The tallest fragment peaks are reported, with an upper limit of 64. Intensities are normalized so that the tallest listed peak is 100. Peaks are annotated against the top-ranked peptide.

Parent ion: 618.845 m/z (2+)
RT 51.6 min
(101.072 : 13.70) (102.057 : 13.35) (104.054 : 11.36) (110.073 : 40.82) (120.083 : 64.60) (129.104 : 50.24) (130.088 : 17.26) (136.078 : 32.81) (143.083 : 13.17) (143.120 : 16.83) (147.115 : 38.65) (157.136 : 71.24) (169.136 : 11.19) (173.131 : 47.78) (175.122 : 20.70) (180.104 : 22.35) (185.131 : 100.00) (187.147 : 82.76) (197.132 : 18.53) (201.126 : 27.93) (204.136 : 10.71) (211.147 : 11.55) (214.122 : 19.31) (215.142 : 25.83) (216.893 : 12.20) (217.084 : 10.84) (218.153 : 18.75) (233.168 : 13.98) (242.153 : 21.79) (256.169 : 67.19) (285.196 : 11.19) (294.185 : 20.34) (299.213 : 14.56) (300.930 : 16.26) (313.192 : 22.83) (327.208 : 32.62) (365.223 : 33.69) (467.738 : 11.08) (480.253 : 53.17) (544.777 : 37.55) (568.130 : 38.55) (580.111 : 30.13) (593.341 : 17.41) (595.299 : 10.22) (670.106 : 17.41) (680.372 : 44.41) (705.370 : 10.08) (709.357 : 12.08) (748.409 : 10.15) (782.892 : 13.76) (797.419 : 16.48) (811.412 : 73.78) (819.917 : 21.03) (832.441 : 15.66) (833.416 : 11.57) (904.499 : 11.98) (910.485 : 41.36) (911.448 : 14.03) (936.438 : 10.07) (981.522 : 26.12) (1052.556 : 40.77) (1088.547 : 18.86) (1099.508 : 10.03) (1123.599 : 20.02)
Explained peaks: y1 147.115, y2 294.185, y3 365.223, y4 480.253, y5 593.341, y6 680.372, y7 811.412, y8 910.485, y9 981.522, y10 1052.556, y11 1123.599, b2 185.131, b3 256.169, b4 327.208, y1-H2O 129.104, y1-NH3 130.088, a2 157.136, a4 299.213, internal-AA 143.083, internal-SI-CO 173.131, internal-SI 201.126, internal-AAA 214.122, internal-AAV 242.153, internal-AAAV 313.192, M immonium 104.054, F immonium 120.083
What it could be:
#1 IAAAVMSIN(+0.98)AFK (confident)
Mods: deamidation on N9
Explained intensity: 58%
Cleavages seen: 11 of 11
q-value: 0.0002
Neutral mass: 1235.675 Da
Order not shown by the fragments: none

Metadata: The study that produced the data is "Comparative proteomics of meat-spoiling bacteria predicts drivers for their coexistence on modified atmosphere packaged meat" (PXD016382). Conditions of this sample: material: bacterial cells; medium: meat simulation medium; time: exponential growth phase. The peptides come from proteins digested with trypsin. Peptides were fragmented with HCD and the spectra were recorded on Q Exactive HF-X.